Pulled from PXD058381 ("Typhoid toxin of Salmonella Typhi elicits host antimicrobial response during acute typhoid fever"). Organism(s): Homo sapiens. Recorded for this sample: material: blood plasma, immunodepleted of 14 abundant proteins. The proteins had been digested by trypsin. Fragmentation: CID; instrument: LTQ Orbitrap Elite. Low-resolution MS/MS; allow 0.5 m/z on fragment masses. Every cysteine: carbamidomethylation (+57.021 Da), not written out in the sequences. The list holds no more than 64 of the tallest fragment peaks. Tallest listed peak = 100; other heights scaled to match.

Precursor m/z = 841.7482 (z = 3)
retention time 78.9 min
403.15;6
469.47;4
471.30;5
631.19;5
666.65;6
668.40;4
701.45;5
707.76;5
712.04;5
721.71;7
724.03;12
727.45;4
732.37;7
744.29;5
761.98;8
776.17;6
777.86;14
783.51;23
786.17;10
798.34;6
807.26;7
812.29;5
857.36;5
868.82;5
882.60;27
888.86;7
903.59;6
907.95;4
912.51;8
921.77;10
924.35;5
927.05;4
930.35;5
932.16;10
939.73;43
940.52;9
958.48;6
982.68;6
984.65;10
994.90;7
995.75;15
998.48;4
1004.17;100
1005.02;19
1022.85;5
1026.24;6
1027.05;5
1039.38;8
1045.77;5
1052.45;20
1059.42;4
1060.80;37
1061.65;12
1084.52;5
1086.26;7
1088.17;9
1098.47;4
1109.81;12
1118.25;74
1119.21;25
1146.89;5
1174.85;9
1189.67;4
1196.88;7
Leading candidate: SSIDIENGFISESQYTYALKEK as its M+1 isotope
Assignment confidence: likely, 65%
Not ruled out: SSIDIEN[+0.9840]GFISESQYTYALKEK - long shot, 5%
Neutral mass: 2522.223 Da (M+1 peak)
Interpreted peaks (top candidate):
403.15	b4
724.03	y12 2+
783.51	y20 3+
798.34	b8-H2O
882.60	y15 2+
939.73	y16 2+
1004.17	y17 2+
1060.80	y18 2+
1118.25	y19 2+
1174.85	y20 2+